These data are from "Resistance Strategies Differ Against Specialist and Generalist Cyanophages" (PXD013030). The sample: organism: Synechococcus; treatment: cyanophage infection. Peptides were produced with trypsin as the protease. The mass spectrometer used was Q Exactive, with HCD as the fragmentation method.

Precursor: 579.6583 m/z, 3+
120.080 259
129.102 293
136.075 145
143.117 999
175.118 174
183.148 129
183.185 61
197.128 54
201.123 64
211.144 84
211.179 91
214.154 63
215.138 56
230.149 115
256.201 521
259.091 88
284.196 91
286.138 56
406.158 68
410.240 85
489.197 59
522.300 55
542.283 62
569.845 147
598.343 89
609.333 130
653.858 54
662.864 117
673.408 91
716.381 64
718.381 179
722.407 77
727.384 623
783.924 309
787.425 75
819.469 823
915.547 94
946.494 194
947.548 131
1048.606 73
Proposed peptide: (+57.02)-IIEEFTKPLSLSFR (85%) / other (15%)
Chemical formula: C81H129N19O23 | Precursor mass error: +1.3 ppm | Bond coverage: 9 of 13 | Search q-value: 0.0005
Peak assignments: imm F (120.08), a1 (143.12), y1 (175.12), PL-28 internal (183.15), LS internal (201.12), PL internal (211.14), TK internal (230.15), a2 (256.20), EE internal (259.09), b2 (284.20), EEF internal (406.16), y7^2 (410.24), y4 (522.30), b4 (542.28), y10^2 (598.34), y5 (609.33), y11-18^2 (653.86), y11^2 (662.86), y12-18^2 (718.38), y12^2 (727.38), y13^2 (783.92), y7 (819.47), y9 (1048.61)